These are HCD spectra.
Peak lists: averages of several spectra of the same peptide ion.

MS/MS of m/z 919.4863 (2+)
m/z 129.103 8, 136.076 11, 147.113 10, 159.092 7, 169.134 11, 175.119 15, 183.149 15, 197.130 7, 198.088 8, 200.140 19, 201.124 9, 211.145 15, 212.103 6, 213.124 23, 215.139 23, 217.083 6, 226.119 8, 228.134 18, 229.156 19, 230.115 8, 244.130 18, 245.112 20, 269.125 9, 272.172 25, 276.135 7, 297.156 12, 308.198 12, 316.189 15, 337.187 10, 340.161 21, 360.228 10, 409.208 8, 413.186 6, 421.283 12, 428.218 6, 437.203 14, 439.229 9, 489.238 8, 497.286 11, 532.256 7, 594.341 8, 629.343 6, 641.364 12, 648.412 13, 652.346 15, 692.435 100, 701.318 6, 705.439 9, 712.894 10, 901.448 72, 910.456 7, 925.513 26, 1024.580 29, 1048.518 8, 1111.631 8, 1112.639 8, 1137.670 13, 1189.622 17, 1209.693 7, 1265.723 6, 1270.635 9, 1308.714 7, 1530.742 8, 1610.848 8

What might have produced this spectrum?
NLSEEQIVSDLLHGGVK, confident, 99%

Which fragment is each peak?
y10 = 1024.580; y9 = 925.513; a2 = 200.140; y2-NH3 = 229.156; b2 = 228.134; y11 = 1137.670; b3-H2O = 297.156; y5 = 497.286; y4 = 360.228; y1 = 147.113; y1-H2O = 129.103; y15 = 1610.848; y12 = 1265.723; b6 = 701.318

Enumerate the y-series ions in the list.
y1, y4, y5, y9, y10, y11, y12 and y15.

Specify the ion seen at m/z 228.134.
m/z 228.134: b2, the first 2 residues (NL), charge 1+.

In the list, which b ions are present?
b2 and b6.